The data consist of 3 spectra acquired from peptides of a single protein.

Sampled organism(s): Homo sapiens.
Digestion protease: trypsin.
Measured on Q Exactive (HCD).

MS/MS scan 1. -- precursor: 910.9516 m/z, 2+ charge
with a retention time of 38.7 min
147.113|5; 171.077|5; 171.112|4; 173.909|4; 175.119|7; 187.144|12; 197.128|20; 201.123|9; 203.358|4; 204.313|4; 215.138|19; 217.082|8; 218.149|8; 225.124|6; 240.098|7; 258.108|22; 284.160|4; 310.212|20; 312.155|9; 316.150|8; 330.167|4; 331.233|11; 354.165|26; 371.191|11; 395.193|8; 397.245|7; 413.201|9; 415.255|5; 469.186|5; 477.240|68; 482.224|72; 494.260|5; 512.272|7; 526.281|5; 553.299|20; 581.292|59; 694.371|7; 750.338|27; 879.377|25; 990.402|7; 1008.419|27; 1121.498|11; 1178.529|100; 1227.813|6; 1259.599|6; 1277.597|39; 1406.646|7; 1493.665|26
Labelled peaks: 175.119 [y1 +R], 477.240 [y5], 750.338 [y8 +ASD], 879.377 [y9 +E], 1008.419 [y10 +E], 1121.498 [y11 +L], 1178.529 [y12 +G], 1277.597 [y13 +V], 1406.646 [y14 +E], 1493.665 [y15 +S], 215.138 [b2 +LT], 415.255 [b4 +LS], 990.402 [y10-H2O], 197.128 [b2-H2O], 310.212 [b3-H2O], 397.245 [b4-H2O], 526.281 [b5-H2O], 187.144 [a2], 171.112 [internal-GL], 201.123 [internal-LS], 217.082 [internal-SE], 312.155 [internal-LSE-H2O], 316.150 [internal-SEV], 330.167 [internal-LSE]
Leading candidate: LTLSEVGLEEASDTGSGR
Confidence in the match: very high, 99%
Alternatives: -

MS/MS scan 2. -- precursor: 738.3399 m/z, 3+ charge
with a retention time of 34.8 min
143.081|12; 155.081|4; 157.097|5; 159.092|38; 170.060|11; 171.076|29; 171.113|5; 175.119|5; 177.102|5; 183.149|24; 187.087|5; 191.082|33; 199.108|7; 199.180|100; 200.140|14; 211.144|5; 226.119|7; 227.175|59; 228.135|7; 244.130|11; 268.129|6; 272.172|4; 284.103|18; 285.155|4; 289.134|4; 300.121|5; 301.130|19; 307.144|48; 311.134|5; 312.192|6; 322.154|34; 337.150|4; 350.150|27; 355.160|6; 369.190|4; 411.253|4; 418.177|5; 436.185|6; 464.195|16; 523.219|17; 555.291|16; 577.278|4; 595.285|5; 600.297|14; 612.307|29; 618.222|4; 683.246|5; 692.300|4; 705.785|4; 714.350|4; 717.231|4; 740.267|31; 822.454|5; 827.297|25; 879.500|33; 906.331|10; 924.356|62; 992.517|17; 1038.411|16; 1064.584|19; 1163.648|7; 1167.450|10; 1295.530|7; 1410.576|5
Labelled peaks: 307.144 [y2 +C(cam)K], 436.185 [y3 +E], 523.219 [y4 +S], 683.246 [y5 +C(cam)], 740.267 [y6 +G], 827.297 [y7 +S], 924.356 [y8 +P], 1038.411 [y9 +N], 1167.450 [y10 +E], 1295.530 [y11 +K], 1410.576 [y12 +D], 705.785 [y12++], 227.175 [b2 +LL], 289.134 [y2-H2O], 418.177 [y3-H2O], 906.331 [y8-H2O], 199.180 [a2], 200.140 [internal-NL-CO], 228.135 [internal-NL], 244.130 [internal-DK], 301.130 [internal-WN], 322.154 [internal-YW-CO], 350.150 [internal-YW], 464.195 [internal-YWN], 577.278 [internal-LYWN], 618.222 [internal-PSGC(cam)SE], 159.092 [immonium W]
Leading candidate: LLYWNLDKENPSGC(cam)SEC(cam)K
Confidence in the match: very high, 99%
Alternatives: -
Looks chimeric with: TPIVGQPSIPGGPVR (2+), giving 175.119 [y1], 199.108 [b2], 312.192 [b3], 879.500 [y9], 1064.584 [y11], 1163.648 [y12]

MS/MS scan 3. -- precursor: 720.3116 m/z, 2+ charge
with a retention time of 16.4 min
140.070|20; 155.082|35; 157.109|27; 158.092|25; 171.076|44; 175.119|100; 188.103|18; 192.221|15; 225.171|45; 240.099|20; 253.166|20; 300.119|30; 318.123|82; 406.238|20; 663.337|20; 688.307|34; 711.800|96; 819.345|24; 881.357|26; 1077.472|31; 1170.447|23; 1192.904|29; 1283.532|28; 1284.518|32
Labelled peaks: 175.119 [y1 +R], 881.357 [y7], 1170.447 [y9 +C(cam)E], 1283.532 [y10 +L], 688.307 [b5], 819.345 [b6 +M], 157.109 [y1-H2O], 158.092 [y1-NH3], 318.123 [y2-NH3], 253.166 [b2-NH3], 711.800 [p-NH3++]
Leading candidate: RLC(cam)EEMTGQC(cam)R
Confidence in the match: very high, 99%
Alternatives: -

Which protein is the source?
Laminin subunit alpha-3 (LAMA3, Q16787).